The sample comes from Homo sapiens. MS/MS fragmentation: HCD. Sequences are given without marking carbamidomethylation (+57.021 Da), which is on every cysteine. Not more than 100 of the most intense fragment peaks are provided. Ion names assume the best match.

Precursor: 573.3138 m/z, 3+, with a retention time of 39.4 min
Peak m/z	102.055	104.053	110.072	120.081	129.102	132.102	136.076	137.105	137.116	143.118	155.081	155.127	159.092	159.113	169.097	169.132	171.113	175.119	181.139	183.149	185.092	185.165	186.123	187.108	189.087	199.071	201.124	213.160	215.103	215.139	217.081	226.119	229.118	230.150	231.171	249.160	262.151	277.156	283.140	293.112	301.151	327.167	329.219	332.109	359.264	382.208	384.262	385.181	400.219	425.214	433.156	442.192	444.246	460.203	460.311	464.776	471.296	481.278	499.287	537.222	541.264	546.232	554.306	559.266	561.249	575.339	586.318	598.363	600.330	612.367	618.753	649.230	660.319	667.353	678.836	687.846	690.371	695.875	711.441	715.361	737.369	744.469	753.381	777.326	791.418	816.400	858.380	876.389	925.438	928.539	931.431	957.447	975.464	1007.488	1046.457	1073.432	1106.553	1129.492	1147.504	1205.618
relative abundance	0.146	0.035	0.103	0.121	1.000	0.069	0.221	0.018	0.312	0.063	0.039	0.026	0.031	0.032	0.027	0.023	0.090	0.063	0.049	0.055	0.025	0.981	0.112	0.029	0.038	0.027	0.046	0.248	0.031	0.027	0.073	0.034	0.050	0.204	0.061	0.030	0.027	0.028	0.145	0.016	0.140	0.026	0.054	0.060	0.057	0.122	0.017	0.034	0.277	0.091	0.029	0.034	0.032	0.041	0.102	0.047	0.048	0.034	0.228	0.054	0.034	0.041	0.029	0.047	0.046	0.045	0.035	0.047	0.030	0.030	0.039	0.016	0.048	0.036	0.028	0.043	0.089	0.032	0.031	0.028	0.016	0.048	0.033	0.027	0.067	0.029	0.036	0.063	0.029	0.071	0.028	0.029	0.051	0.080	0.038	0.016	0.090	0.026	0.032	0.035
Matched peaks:
- 102.055: imm E
- 132.102: y1
- 185.165: a2
- 213.160: b2
- 231.171: y2
- 301.151: DGK internal
- 329.219: TKV internal
- 332.109: TN(deam)D internal
- 359.264: y3
- 384.262: GKVV internal
- 400.219: VDGK internal
- 433.156: SETN(deam) internal
- 444.246: DTKV internal
- 460.203: N(deam)DTK internal
- 460.311: y4
- 575.339: y5
- 612.367: b6
- 667.353: y12++
- 690.371: y6
- 695.875: y13++
- 711.441: b7
- 753.381: y14++
- 791.418: y7
- 1007.488: y9
- 1106.553: y10
- 1205.618: y11
Sequence: IVDGKVVSETN(deam)DTKVL
Chance of being right: 99%
Modifications: deamidation on N11 | Formula: C74H128N18O28 | Monoisotopic mass: 1716.9145 Da | Bonds covered: 13 of 15 | Source protein: Keratin, type I cytoskeletal 18 (KRT18, P05783) | Protein positions: 413-428 | Taxon: Homo sapiens